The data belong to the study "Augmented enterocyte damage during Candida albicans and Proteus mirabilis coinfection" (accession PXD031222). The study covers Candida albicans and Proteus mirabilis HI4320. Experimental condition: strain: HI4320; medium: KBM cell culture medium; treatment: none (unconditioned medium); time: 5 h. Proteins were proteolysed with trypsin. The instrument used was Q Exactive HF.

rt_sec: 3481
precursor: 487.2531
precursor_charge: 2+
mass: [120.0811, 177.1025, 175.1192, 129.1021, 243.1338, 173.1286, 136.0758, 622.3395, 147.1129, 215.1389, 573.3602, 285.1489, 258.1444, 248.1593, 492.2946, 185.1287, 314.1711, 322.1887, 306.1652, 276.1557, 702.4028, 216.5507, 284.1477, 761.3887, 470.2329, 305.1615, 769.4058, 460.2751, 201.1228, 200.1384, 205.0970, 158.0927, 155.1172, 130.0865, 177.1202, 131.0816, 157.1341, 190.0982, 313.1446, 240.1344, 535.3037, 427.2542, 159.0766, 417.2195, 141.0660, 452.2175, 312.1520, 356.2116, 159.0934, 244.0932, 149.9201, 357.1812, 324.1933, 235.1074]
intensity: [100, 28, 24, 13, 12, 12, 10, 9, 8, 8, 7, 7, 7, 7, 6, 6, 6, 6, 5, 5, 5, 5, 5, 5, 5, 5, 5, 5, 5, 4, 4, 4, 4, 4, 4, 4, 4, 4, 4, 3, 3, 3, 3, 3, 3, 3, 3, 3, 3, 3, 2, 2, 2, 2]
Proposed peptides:
#1 GFFSSSLTK	99%
Formula: C45H68N10O14 | Mass error: +0.0 ppm | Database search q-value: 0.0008 | Species: Proteus mirabilis | Observed mass: 972.492 Da | Order not fixed by the main ion series: G1-F2, S5-L7
Peak identities: {"120.0811": "imm. F", "129.1021": "y1-H2O+", "130.0865": "y1-NH3+", "147.1129": "y1+", "173.1286": "int. SL-CO", "177.1025": "a2+", "201.1228": "int. SL", "205.0970": "b2+", "215.1389": "int. LT", "235.1074": "int. FS", "248.1593": "y2+", "535.3037": "y5+", "622.3395": "y6+", "769.4058": "y7+"}